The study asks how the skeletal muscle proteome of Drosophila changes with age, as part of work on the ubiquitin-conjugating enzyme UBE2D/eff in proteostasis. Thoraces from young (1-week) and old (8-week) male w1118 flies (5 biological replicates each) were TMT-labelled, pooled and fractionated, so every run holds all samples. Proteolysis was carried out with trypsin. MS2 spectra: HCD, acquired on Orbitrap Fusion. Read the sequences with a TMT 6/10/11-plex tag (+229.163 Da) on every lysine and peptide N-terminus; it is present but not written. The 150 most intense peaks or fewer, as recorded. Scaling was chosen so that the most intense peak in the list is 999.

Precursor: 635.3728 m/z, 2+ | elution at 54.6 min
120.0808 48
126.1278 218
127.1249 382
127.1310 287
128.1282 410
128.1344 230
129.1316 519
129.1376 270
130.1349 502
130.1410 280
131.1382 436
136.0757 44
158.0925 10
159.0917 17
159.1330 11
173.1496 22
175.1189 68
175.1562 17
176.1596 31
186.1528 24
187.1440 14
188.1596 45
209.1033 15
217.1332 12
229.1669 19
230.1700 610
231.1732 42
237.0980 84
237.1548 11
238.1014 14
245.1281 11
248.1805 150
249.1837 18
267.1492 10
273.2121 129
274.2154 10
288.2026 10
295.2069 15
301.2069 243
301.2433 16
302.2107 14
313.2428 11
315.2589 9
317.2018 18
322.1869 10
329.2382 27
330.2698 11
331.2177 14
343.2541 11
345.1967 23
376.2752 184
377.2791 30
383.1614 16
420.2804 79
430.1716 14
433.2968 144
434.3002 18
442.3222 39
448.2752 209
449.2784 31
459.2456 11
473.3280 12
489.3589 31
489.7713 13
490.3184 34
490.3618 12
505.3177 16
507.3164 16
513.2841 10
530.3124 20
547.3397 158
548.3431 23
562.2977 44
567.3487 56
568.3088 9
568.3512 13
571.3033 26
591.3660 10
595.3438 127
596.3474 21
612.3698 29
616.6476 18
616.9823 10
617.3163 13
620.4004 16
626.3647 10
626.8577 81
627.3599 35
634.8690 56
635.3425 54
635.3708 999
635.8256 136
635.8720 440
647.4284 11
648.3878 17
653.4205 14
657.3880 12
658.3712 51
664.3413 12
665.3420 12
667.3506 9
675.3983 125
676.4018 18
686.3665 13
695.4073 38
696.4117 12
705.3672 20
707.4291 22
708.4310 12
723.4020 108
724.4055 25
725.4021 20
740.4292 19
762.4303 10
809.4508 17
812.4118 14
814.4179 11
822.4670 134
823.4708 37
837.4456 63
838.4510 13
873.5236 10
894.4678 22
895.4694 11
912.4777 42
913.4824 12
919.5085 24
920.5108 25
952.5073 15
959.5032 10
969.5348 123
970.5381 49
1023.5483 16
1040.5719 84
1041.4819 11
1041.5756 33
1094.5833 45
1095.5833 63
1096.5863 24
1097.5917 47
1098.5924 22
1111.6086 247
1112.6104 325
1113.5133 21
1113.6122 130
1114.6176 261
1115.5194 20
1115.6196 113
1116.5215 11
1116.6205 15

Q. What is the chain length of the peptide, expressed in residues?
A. Residues: 7.

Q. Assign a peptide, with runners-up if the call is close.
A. AFFQNGK (confidence 0.99)

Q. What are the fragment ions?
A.
| m/z | ion |
|---|---|
| 120.0808 | imm. F |
| 126.1278 | tag reporter |
| 127.1249 | tag reporter |
| 127.1310 | tag reporter |
| 128.1282 | tag reporter |
| 128.1344 | tag reporter |
| 129.1316 | tag reporter |
| 129.1376 | tag reporter |
| 130.1349 | tag reporter |
| 130.1410 | tag reporter |
| 131.1382 | tag reporter |
| 230.1700 | whole tag |
| 231.1732 | whole tag iso1 |
| 273.2121 | a1 |
| 274.2154 | a1 iso1 |
| 301.2069 | b1 |
| 302.2107 | b1 iso1 |
| 376.2752 | y1 |
| 377.2791 | y1 iso1 |
| 420.2804 | a2 |
| 433.2968 | y2 |
| 434.3002 | y2 iso1 |
| 448.2752 | b2 |
| 449.2784 | b2 iso1 |
| 530.3124 | y3-NH3 |
| 547.3397 | y3 |
| 548.3431 | y3 iso1 |
| 567.3487 | a3 |
| 568.3512 | a3 iso1 |
| 595.3438 | b3 |
| 596.3474 | b3 iso1 |
| 626.3647 | precursor-H2O²⁺ |
| 626.8577 | precursor-NH3²⁺ |
| 627.3599 | precursor-NH3²⁺ iso1 |
| 635.3708 | precursor²⁺ |
| 635.8720 | precursor²⁺ iso1 |
| 657.3880 | y4-H2O |
| 658.3712 | y4-NH3 |
| 675.3983 | y4 |
| 676.4018 | y4 iso1 |
| 695.4073 | a4 |
| 696.4117 | a4 iso1 |
| 723.4020 | b4 |
| 724.4055 | b4 iso1 |
| 725.4021 | b4 iso2 |
| 809.4508 | a5 |
| 822.4670 | y5 |
| 823.4708 | y5 iso1 |
| 837.4456 | b5 |
| 838.4510 | b5 iso1 |
| 894.4678 | b6 |
| 895.4694 | b6 iso1 |
| 952.5073 | y6-NH3 |
| 969.5348 | y6 |
| 970.5381 | y6 iso1 |

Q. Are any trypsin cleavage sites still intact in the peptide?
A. None present.

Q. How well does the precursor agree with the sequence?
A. The error is +2.2 ppm relative to the theoretical m/z of 635.3714.